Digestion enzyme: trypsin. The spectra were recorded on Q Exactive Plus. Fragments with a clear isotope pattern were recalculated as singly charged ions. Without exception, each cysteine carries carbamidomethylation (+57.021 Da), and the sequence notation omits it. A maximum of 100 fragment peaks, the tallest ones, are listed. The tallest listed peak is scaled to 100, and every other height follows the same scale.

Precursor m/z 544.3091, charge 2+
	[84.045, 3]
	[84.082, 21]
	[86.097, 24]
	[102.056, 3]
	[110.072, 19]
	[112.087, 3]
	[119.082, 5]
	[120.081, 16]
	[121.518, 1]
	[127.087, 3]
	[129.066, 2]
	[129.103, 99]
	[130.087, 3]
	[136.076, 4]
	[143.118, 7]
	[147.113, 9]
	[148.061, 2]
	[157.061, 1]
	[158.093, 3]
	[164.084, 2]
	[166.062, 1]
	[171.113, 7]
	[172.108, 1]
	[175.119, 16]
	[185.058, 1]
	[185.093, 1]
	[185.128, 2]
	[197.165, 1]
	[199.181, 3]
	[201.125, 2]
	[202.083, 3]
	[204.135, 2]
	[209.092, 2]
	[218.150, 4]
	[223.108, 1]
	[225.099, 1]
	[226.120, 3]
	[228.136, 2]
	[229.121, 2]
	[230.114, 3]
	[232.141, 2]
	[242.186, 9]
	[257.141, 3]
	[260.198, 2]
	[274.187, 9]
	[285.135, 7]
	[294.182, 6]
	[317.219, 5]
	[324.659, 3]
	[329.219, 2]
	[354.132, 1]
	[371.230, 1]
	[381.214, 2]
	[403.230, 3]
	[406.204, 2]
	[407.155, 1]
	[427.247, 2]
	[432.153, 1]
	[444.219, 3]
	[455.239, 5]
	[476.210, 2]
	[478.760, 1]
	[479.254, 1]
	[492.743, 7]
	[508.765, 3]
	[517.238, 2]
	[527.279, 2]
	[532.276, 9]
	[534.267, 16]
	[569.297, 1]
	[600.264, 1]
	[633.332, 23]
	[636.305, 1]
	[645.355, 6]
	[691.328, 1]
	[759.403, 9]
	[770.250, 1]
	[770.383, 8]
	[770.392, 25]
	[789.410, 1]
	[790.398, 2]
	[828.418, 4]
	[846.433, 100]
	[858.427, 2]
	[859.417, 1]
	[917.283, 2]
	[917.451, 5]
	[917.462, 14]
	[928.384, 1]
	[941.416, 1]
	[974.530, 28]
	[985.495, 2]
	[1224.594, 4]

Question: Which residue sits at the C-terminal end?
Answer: Arginine (R).

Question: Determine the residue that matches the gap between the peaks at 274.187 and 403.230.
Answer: Taking the difference yields 129.043, in agreement with glutamate (E), residue mass 129.043.

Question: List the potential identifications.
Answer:
  LKSNIEEVR, probability 0.99

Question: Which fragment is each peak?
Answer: 175.119 -> y1; 274.187 -> y2; 403.230 -> y3; 532.276 -> y4; 645.355 -> y5; 759.403 -> y6; 846.433 -> y7; 974.530 -> y8; 242.186 -> b2; 329.219 -> b3; 158.093 -> y1-NH3; 828.418 -> y7-H2O; 478.760 -> y8-H2O²⁺; 479.254 -> y8-NH3²⁺; 84.045 -> Imm-E-H2O; 84.082 -> Imm-K-NH3; 86.097 -> Imm-L/I; 102.056 -> Imm-E; 112.087 -> Imm-R-NH3

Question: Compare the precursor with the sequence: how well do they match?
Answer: Error in ppm: +0.3 (calculated m/z 544.3089).

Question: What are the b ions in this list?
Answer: b2 and b3.